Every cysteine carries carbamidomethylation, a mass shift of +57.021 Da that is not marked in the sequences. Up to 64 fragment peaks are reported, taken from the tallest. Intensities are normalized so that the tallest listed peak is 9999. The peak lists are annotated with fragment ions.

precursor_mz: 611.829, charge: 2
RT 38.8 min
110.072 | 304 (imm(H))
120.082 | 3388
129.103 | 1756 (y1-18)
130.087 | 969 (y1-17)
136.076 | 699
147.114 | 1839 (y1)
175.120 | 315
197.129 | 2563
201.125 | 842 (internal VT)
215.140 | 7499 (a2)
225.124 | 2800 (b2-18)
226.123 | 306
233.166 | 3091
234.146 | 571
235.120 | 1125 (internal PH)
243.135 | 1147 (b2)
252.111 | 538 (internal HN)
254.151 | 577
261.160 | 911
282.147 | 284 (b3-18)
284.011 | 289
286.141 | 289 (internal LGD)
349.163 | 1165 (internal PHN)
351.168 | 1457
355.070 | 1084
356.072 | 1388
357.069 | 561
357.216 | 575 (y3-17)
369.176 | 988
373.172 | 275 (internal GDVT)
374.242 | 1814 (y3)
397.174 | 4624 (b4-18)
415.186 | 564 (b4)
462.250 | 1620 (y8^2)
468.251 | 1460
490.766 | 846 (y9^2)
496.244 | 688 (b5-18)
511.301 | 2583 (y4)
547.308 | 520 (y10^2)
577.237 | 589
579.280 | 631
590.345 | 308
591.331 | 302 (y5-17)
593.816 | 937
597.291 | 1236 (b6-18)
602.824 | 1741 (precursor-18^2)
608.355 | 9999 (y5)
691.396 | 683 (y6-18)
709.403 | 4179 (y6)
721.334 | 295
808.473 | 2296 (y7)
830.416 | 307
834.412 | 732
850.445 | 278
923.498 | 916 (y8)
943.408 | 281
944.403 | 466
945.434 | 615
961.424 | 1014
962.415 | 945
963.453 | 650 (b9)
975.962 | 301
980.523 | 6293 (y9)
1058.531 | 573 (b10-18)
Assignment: ELGDVTPHNIK 99%
Modifications: none
Cleavages seen: 10 of 10
Order taken from the database: none

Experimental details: Sample source (organism): Homo sapiens. Precursors were fragmented using HCD.